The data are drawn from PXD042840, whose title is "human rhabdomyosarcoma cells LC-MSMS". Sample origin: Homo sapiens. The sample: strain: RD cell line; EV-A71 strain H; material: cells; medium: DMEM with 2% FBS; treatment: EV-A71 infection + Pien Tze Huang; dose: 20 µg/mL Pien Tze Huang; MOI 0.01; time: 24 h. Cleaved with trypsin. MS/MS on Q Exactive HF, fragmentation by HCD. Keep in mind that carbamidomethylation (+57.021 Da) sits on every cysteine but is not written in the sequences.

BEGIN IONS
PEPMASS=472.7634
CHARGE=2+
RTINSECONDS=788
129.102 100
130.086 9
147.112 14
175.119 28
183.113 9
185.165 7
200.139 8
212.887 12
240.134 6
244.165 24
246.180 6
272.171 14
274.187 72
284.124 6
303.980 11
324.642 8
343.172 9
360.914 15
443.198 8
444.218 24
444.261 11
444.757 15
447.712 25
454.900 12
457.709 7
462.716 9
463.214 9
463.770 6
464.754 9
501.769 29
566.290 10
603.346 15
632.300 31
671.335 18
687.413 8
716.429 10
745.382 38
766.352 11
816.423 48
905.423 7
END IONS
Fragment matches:
816.42	y7
745.38	y6
632.30	y5
175.12	y1
183.11	b2-NH3
200.14	b2
Peptide matches:
#1 KAINDLDR (prob. 0.95)
Mods: none
Calculated monoisotopic mass: 943.5087 Da
Intensity explained: 23%
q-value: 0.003
Measured neutral mass: 943.512 Da
Stretches of unproven order: N4-D7